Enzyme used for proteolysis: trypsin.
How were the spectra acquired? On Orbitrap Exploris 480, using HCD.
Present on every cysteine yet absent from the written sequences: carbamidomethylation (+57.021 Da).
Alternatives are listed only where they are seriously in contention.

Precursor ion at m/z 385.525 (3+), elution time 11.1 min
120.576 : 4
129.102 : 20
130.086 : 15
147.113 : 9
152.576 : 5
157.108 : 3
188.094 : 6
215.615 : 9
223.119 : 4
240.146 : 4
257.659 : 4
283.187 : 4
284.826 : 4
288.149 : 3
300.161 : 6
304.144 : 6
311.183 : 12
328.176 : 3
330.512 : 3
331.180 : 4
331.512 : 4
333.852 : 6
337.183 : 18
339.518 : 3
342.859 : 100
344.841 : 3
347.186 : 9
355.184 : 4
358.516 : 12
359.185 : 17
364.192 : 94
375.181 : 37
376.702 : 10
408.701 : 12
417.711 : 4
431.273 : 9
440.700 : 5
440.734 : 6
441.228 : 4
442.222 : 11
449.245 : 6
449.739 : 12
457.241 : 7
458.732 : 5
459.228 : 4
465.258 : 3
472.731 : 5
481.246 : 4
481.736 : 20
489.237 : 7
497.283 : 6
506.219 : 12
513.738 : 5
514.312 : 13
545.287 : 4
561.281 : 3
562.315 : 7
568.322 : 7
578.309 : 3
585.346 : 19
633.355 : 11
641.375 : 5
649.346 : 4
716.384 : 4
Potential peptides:
* RM(ox)AMAM(ox)RQK - more likely than not
* RMAM(ox)AM(ox)RQK - less likely
The site of the modification is ambiguous.
Neutral mass: 1153.553 Da
Assignments for the leading candidate: 147.113 y1 | 431.273 y3 | 578.309 y4 | 649.346 y5 | 304.144 b2 | 152.576 b2++ | 375.181 b3 | 188.094 b3++ | 506.219 b4 | 440.700 b7++ | 129.102 y1-H2O | 130.086 y1-NH3 | 514.312 y4-CH4SO | 561.281 y4-NH3 | 585.346 y5-CH4SO | 716.384 y6-CH4SO | 240.146 b2-CH4SO | 311.183 b3-CH4SO | 442.222 b4-CH4SO | 347.186 a3 | 364.192 precursor-CH4SO+++